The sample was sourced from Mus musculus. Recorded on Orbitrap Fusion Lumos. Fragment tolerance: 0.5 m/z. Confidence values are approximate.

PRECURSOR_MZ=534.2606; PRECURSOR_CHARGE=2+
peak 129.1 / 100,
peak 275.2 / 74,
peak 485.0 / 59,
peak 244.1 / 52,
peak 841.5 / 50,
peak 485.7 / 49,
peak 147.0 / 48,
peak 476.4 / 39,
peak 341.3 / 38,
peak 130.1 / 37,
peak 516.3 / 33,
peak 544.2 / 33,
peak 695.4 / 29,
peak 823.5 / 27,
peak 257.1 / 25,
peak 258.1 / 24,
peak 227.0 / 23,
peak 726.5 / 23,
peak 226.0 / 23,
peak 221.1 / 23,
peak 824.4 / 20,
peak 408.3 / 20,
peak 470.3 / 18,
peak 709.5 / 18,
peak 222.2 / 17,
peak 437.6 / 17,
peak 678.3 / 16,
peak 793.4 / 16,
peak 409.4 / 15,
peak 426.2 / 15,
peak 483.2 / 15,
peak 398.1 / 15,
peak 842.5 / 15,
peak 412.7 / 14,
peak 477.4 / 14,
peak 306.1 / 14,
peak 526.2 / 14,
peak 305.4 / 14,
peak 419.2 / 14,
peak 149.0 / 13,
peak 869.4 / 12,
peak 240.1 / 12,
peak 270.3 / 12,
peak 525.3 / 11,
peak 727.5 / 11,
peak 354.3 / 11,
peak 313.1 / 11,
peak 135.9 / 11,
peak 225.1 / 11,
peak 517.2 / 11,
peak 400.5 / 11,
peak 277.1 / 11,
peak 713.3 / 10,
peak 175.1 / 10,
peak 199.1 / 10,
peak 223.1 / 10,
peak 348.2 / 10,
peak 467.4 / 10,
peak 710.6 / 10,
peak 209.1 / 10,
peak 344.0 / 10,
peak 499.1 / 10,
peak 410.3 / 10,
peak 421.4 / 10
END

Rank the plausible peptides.
KDS(ph)LGPDKK
Probability: 0.90
Other contenders: none

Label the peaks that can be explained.
129.1 y1-18, 275.2 y2, 485.0 precursor-98(2+), 244.1 b2, 841.5 y8-98, 147.0 y1, 544.2 y5, 695.4 b7-98, 823.5 b8-98, 227.0 b2-17, 226.0 b2-18, 470.3 y4-17 or y8(2+), 678.3 b6, 793.4 b7, 426.2 b4-98, 483.2 b5-98, 842.5 y8-98 M+1, 412.7 y7(2+) or b8-98(2+), 525.3 precursor-18(2+), 313.1 b3-98

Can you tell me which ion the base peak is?
m/z 129.1 = y1-18; the last residue (K), charge 1+ after loss of water.

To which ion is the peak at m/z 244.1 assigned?
The ion at m/z 244.1 is b2, corresponding to the first 2 residues (KD), charge 1+.

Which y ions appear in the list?
y1, y2 and y5.

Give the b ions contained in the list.
b2, b6 and b7.